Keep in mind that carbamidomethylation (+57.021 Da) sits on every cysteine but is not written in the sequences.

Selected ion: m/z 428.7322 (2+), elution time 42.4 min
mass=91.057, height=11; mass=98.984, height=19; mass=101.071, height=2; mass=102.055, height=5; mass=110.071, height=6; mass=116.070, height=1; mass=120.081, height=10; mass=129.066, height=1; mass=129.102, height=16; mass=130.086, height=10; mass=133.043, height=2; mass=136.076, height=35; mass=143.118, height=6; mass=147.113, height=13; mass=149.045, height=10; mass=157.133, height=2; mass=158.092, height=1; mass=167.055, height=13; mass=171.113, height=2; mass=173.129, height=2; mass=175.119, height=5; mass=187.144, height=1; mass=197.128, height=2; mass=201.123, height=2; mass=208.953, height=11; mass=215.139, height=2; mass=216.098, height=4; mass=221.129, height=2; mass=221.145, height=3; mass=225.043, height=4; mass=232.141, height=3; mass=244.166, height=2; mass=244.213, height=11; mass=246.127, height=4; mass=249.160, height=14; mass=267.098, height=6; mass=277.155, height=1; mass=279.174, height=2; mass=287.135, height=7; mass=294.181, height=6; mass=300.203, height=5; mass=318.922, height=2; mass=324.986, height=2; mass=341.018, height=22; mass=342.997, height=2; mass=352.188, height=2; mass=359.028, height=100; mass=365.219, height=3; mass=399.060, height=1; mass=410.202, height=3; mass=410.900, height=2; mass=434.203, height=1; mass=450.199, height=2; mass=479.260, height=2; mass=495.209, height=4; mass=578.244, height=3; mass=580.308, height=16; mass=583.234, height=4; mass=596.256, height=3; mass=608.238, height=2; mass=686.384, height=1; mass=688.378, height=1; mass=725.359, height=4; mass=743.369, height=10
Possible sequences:
* LYTNAFK [almost certain]
Modifications: none; Molecular formula: C41H61N9O11; Monoisotopic mass: 855.4491 Da; Intensity explained: 33%; Bond coverage: 6 of 6; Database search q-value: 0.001; Observed mass: 855.450 Da; Stretches of unproven order: none
Peaks accounted for: 147.113: y1, 294.181: y2, 365.219: y3, 479.260: y4, 580.308: y5, 743.369: y6, 277.155: b2, 129.102: y1-H2O, 130.086: y1-NH3, 725.359: y6-H2O, 249.160: a2, 287.135: int(TNA), 434.203: int(TNAF), 450.199: int(YTNA), 120.081: imm. F, 136.076: imm. Y

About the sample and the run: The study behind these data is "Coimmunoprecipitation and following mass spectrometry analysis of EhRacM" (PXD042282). The sample derives from Entamoeba histolytica HM-1:IMSS. DSP crosslinking, anti-HA agarose immunoprecipitation, HA-peptide elution; SP3 cleanup, reduction/alkylation, on-bead trypsin digestion; nanoLC C18 reverse-phase, Orbitrap Fusion Lumos DDA with HCD; Mascot/Scaffold search. Experimental condition: strain: HM-1:IMSS; material: trophozoites; genotype: HA-EhRacM overexpression; treatment: DSP crosslinking; medium: BIS medium; extract: anti-HA co-immunoprecipitation eluate. Peptides were generated by digestion with trypsin. MS/MS acquired on Orbitrap Fusion Lumos.